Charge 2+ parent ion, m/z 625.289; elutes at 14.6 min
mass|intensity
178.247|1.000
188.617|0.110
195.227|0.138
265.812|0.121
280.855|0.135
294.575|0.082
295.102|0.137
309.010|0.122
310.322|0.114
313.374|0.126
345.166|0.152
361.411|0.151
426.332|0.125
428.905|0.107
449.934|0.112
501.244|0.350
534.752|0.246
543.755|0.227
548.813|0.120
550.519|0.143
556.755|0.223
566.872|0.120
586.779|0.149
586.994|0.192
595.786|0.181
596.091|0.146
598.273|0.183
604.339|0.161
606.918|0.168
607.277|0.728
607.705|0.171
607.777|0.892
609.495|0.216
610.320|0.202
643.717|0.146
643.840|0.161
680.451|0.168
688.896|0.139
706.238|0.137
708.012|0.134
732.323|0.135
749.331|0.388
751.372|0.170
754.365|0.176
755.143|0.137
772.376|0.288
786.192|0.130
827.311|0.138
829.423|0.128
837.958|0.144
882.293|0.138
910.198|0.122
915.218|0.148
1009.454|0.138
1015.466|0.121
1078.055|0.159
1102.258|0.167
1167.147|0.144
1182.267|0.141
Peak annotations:
749.331 b6+
501.244 y3+
772.376 y5+
534.752 b8++
556.755 y8++
754.365 y5-H2O+
345.166 b3-H2O+
1015.466 y7+
Leading candidate: HPQDRDRYY
Posterior probability: 99%
Elemental formula: C54H76N18O17 | Share of listed intensity explained: 17% | Protein: Heterogeneous nuclear ribonucleoprotein U-like protein 2 (HNRNPUL2, Q1KMD3) | Location: 729-737 | Neutral mass: 1248.563 Da

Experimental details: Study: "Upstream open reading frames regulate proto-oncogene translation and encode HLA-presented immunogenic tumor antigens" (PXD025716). Sample from Homo sapiens. Sample details: material: CD34-enriched hematopoietic progenitor cells from mobilized blood; clinical group: benign (no hematological malignancy); extract: HLA class I peptides (W6/32 immunoaffinity); method: nano-LC-MS/MS, Orbitrap Fusion Lumos, CID, positive. No protease digestion was performed before the peptides were measured. Fragment ions were generated by CID.